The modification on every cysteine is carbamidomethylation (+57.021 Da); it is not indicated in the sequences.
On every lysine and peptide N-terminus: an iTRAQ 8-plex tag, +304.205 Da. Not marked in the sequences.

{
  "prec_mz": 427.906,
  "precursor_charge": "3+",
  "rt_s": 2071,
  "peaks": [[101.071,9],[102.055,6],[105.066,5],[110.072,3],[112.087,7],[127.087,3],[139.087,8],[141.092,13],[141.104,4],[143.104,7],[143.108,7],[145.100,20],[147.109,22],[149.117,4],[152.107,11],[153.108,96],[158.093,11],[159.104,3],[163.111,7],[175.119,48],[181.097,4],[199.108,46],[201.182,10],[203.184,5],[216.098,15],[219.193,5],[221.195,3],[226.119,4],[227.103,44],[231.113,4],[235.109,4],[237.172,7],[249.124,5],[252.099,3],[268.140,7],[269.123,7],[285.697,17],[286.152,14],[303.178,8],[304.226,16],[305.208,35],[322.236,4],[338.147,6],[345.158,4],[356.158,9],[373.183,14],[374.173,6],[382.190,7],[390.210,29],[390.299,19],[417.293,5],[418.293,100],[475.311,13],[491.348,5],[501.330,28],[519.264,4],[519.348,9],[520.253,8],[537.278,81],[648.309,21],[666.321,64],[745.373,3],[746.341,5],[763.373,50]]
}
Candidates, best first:
  LTPEFSQR: very strong
Modified residues: only the fixed ones
Molecular formula: C50[13C]7H92N15[15N]O17
Explained intensity: 64%
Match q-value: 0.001
Observed mass: 1280.696 Da
Order taken from the database: none
Explained peaks: 101.071 is imm. Q, 102.055 is imm. E, 112.087 is imm. R-NH3, 158.093 is y(1)-NH3+, 175.119 is y(1)+, 181.097 is internal TP-H2O, 199.108 is internal TP, 216.098 is internal SQ, 227.103 is internal PE, 235.109 is internal FS, 286.152 is y(2)-NH3+, 303.178 is y(2)+, 356.158 is internal PEF-H2O, 373.183 is y(3)-NH3+, 374.173 is internal PEF, 382.190 is y(6)++, 390.210 is y(3)+, 390.299 is a(1)+, 418.293 is b(1)+, 491.348 is a(2)+, 501.330 is b(2)-H2O+, 519.264 is y(4)-H2O+, 519.348 is b(2)+, 520.253 is y(4)-NH3+, 537.278 is y(4)+, 648.309 is y(5)-H2O+, 666.321 is y(5)+, 746.341 is y(6)-NH3+, 763.373 is y(6)+

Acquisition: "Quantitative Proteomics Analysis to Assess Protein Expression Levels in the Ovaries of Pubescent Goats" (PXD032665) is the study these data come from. The analysed material came from Capra hircus. Sample details: strain: Anhui white goat; material: ovary; itraq mix: prepubertal and pubertal ovaries. Proteins were digested with trypsin. Note that the instrument was Q Exactive HF.